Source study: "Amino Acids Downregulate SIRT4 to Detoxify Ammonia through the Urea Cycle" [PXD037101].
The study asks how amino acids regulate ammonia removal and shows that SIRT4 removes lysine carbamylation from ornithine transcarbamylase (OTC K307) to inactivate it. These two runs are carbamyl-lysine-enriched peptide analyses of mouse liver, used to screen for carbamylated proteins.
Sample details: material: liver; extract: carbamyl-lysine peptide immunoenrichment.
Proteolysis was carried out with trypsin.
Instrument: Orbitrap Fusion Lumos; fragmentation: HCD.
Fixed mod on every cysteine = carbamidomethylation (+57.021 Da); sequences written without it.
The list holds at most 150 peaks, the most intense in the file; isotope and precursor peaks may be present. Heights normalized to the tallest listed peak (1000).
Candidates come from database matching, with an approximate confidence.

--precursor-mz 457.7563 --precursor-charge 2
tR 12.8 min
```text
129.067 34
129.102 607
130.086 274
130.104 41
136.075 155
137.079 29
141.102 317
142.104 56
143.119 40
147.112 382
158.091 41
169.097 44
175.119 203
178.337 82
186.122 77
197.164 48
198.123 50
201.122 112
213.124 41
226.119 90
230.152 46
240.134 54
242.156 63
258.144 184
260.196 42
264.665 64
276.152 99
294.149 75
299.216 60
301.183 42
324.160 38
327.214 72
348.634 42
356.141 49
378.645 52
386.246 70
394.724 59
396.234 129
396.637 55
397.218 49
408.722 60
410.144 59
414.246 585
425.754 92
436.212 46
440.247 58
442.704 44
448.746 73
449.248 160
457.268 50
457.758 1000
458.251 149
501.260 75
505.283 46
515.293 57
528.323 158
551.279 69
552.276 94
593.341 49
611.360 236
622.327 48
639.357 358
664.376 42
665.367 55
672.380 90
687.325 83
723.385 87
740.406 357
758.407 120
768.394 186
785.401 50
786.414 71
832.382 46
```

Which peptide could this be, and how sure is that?
RGLSPQEK
How sure: very likely
Lower-ranked matches: none

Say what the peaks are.
- 129.102: y1-H2O
- 130.086: y1-NH3
- 130.104: y1-H2O isotope
- 147.112: y1
- 198.123: internal PQ-CO
- 201.122: internal LS
- 226.119: internal PQ
- 258.144: y2-H2O
- 276.152: y2
- 299.216: a3
- 327.214: b3
- 396.234: b4-H2O
- 397.218: b4-NH3
- 414.246: b4
- 448.746: precursor-H2O^2
- 449.248: precursor-NH3^2
- 457.758: precursor^2
- 501.260: y4
- 611.360: a6
- 622.327: b6-NH3
- 639.357: b6
- 740.406: y7-H2O
- 758.407: y7
- 768.394: b7

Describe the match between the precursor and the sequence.
Theory gives m/z 457.7563; the error is then -0.1 ppm.

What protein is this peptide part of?
Tensin-3 (Tns3, Q5SSZ5), residues 415 to 422.